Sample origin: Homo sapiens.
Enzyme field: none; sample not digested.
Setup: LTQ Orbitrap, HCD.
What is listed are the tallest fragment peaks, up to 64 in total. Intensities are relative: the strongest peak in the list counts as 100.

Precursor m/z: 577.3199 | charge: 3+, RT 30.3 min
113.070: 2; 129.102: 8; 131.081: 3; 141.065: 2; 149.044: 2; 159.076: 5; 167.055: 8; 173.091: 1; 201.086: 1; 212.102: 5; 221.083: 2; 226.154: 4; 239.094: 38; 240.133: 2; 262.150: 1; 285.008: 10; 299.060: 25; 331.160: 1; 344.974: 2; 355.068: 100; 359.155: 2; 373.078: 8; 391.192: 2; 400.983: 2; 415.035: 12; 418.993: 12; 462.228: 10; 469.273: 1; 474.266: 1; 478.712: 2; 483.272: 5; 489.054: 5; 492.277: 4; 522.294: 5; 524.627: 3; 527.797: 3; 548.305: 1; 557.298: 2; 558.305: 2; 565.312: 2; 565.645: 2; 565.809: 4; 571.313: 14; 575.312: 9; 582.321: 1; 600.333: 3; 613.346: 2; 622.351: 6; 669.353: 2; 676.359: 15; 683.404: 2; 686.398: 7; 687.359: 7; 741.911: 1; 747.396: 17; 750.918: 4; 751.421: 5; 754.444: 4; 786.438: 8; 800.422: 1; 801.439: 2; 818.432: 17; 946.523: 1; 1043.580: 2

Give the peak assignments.
131.081 -> a2+, 141.065 -> b2-H2O+, 159.076 -> b2+, 212.102 -> b3-H2O+, 262.150 -> y2+, 331.160 -> a4+, 359.155 -> b4+, 391.192 -> y3+, 462.228 -> y4+, 469.273 -> internal-PKAAT, 483.272 -> b10-H2O++, 492.277 -> b10++, 522.294 -> y10++, 524.627 -> y15+++, 527.797 -> b11++, 557.298 -> y5-H2O+, 558.305 -> y16+++, 565.809 -> y11++, 571.313 -> parent-H2O+++, 575.312 -> y5+, 582.321 -> b6-H2O+, 600.333 -> b6+, 613.346 -> y12-H2O++, 622.351 -> y12++, 669.353 -> b7-H2O+, 676.359 -> y6+, 686.398 -> y13++, 687.359 -> b7+, 741.911 -> y14-H2O++, 747.396 -> y7+, 750.918 -> y14++, 751.421 -> y14++ iso1, 786.438 -> y15++, 800.422 -> y8-H2O+, 818.432 -> y8+, 946.523 -> y9+, 1043.580 -> y10+

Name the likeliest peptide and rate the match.
1. GTAEKLSPKAATLAERS (prob. 99%)